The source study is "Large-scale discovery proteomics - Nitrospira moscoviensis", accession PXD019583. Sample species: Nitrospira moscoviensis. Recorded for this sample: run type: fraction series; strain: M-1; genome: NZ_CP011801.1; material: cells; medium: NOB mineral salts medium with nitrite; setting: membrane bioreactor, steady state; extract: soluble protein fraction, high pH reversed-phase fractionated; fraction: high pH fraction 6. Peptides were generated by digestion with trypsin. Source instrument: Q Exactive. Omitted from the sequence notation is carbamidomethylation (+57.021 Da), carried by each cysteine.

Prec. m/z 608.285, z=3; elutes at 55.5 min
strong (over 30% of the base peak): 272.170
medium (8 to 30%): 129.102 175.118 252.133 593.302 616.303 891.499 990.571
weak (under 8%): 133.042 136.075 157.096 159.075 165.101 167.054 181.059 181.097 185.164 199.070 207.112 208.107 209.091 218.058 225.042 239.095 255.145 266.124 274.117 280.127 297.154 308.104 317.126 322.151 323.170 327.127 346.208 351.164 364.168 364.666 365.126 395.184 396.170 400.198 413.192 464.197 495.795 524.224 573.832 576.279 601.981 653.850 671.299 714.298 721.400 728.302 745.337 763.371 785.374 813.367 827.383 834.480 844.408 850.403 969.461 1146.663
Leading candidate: QFHQFGVESFGTADPR
Probability correct: 0.99
Modifications: none; Chemical formula: C82H115N23O25; Theoretical neutral mass: 1821.8434 Da; Matched intensity: 49%; Bonds covered: 8 of 15; Species: Nitrospira moscoviensis; Neutral mass: 1821.833 Da
Identified fragments:
- 175.118: y1
- 272.170: y2
- 616.303: y6
- 763.371: y7
- 850.403: y8
- 413.192: b3
- 745.337: b6
- 844.408: b7
- 255.145: y2-NH3
- 395.184: b3-H2O
- 524.224: b4-NH3
- 364.168: b6-H2O 2+
- 827.383: b7-NH3
- 129.102: GV-CO internal
- 157.096: GV internal
- 159.075: GT internal
- 266.124: HQ internal
Looks chimeric with: QPAAFCGVVGLKPTYGR [z=3] - b3 297.154, y5 593.302, y6 721.400, y7 834.480, y8 891.499, y9 990.571, y11 1146.663